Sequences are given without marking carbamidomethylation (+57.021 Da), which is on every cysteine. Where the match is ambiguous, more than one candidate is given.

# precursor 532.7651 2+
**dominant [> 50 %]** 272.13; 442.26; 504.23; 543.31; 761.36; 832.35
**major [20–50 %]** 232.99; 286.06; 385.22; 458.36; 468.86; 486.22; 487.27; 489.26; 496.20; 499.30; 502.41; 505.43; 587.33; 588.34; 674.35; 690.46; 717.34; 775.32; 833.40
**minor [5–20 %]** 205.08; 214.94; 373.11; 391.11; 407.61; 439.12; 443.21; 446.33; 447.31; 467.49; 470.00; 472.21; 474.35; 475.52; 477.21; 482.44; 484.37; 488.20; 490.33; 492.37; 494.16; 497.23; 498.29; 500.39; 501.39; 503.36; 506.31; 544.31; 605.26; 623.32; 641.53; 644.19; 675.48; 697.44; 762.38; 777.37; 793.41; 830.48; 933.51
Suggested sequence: MTASMTGLPR
Confidence: very high
Molecular formula: C43H77N13O14S2
Share of listed intensity explained: 49%
From protein: Phosphoglycerate kinase (TCDM_02085, V5BX24)
Location: 273-282
Taxon: Trypanosoma cruzi
Peak identities: a_2 at 205.08, b_2 at 232.99, y_2 at 272.13, b_3-H2O at 286.06, b_4-H2O at 373.11, y_3 at 385.22, b_4 at 391.11, y_4 at 442.26, y_4 iso1 at 443.21, b_5-H2O at 504.23, y_5 at 543.31, y_5 iso1 at 544.31, b_6-H2O at 605.26, y_6 at 674.35, y_6 iso1 at 675.48, y_7 at 761.36, y_7 iso1 at 762.38, b_8-H2O at 775.32, b_8 at 793.41, y_8 at 832.35, y_8 iso1 at 833.40, y_9 at 933.51

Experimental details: The specimen is from Trypanosoma cruzi Dm28c. Experimental condition: strain: Dm28c; genotype: wild type. Protease for the digest: trypsin. Mass spectrometer used: LTQ Orbitrap XL ETD. MS2 resolution: low (0.5 m/z tolerance).